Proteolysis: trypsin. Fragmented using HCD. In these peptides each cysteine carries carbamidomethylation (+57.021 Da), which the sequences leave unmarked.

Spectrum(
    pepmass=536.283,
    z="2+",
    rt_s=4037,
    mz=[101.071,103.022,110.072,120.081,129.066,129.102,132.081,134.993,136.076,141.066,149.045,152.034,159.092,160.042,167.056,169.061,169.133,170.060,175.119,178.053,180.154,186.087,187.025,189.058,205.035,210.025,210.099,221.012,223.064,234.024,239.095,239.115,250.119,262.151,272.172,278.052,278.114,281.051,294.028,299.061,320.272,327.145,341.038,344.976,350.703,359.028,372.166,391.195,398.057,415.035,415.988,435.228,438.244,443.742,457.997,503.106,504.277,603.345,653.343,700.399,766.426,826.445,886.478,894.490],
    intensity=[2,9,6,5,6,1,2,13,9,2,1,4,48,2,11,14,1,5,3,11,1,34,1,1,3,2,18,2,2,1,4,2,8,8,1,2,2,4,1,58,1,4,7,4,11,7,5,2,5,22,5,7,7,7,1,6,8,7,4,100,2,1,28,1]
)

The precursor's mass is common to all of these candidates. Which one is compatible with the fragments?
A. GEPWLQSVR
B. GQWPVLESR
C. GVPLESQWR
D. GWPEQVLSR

Answer: B
b and y ions that find a matching peak: 1 for A, 11 for B, 1 for C and 2 for D.

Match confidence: 99%
Assigned peaks: y6 at 700.399, Imm-W at 159.092, b2 at 186.087, y7 at 886.478, b2-NH3 at 169.061, y6 2+ at 350.703, y4 at 504.277, y2 at 262.151, y7 2+ at 443.742, y5 at 603.345, y7-NH3 2+ at 435.228, b3 at 372.166, y1 at 175.119, y3 at 391.195, Imm-Q at 101.071